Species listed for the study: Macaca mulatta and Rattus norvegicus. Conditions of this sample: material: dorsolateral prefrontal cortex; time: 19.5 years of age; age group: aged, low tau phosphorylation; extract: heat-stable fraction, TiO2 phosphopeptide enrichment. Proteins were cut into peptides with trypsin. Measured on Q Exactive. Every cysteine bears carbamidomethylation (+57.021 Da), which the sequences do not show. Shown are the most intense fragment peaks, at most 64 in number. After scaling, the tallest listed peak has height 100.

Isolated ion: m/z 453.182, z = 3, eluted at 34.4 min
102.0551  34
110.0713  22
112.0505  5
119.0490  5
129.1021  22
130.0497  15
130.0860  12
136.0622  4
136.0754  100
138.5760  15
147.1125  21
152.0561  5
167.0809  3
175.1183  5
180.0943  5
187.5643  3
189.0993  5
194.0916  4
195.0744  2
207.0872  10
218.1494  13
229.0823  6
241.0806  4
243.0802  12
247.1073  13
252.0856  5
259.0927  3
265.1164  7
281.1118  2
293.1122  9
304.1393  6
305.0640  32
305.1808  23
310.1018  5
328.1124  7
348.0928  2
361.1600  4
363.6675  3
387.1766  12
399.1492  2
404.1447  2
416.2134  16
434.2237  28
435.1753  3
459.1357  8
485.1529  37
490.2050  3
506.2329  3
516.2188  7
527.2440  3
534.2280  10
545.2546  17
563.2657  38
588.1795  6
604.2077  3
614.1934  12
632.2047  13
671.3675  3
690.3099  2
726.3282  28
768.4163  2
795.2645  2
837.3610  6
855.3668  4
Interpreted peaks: {"immonium Y": 136.08, "y5": 563.27, "b4-H2O": 485.15, "immonium E": 102.06, "b2": 305.06, "y6": 726.33, "y4": 434.22, "y3": 305.18, "y1-H2O": 129.10, "immonium H": 110.07, "y1": 147.11, "y5-H2O": 545.25, "y4-H2O": 416.21, "y2": 218.15, "b5": 632.20, "b5-H2O": 614.19, "y1-NH3": 130.09, "b4-H2O²⁺": 243.08, "b2-H3PO4": 207.09, "b5-H3PO4": 534.23, "internal-EY": 293.11, "internal-EY-CO": 265.12, "y7-H2O": 837.36, "b3-H3PO4": 304.14, "b4²⁺": 252.09, "internal-EE-H2O": 241.08, "y7": 855.37, "y9²⁺": 527.24, "y6²⁺": 363.67, "a5": 604.21, "internal-EE": 259.09, "b6": 795.26}
Potential peptides: {"HS(ph)PTEYEESAK": 0.99}
PTMs: phosphorylation on S2
Elemental formula: C54H81N14O25P
Theoretical neutral mass: 1356.5235 Da
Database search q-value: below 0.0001
Observed mass: 1356.524 Da